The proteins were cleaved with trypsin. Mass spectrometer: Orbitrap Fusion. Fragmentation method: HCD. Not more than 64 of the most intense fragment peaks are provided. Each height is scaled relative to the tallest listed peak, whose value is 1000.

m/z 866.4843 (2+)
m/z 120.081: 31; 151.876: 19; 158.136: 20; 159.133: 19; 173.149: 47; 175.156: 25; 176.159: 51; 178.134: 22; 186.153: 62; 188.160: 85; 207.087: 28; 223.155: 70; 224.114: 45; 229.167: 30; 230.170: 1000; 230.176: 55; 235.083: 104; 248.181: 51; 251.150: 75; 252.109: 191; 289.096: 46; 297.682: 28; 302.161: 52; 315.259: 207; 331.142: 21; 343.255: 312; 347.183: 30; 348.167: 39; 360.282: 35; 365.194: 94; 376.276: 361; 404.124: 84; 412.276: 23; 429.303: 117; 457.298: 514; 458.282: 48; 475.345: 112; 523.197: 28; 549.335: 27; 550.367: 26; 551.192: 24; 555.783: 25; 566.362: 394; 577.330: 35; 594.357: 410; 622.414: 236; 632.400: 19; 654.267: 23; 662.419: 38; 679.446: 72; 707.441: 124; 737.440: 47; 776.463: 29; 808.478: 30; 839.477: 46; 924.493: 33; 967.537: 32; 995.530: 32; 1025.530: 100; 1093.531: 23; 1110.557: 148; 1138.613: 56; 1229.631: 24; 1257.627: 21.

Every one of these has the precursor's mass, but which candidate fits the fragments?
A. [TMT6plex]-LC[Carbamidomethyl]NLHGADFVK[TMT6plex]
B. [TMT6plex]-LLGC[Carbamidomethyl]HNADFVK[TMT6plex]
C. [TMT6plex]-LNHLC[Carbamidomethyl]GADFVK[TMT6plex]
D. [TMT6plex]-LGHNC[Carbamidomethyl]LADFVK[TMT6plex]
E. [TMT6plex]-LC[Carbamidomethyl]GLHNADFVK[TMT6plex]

Pick C, [TMT6plex]-LNHLC[Carbamidomethyl]GADFVK[TMT6plex]. b and y ions that find a matching peak: 11 for A, 11 for B, 16 for C, 11 for D and 11 for E.

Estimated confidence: 99%
Ion assignments:
- 376.276: y1 +K[TMT6plex]
- 475.345: y2 +V
- 622.414: y3 +F
- 737.440: y4 +D
- 808.478: y5 +A
- 1025.530: y7 +C[Carbamidomethyl]G
- 1138.613: y8 +L
- 343.255: b1 +[TMT6plex]-L
- 457.298: b2 +N
- 594.357: b3 +H
- 707.441: b4 +L
- 924.493: b6 +C[Carbamidomethyl]G
- 995.530: b7 +A
- 1110.557: b8 +D
- 555.783: b8++
- 1257.627: b9 +F
- 577.330: b3-NH3
- 1093.531: b8-NH3
- 315.259: a1
- 429.303: a2
- 566.362: a3
- 679.446: a4
- 967.537: a7
- 1229.631: a9
- 223.155: int(HL-CO)
- 224.114: int(NH-CO)
- 251.150: int(HL)
- 252.109: int(NH)
- 289.096: int(C[Carbamidomethyl]GA)
- 331.142: int(LC[Carbamidomethyl]G)
- 365.194: int(NHL)
- 404.124: int(C[Carbamidomethyl]GAD)
- 120.081: imm F
- 230.170: intact tag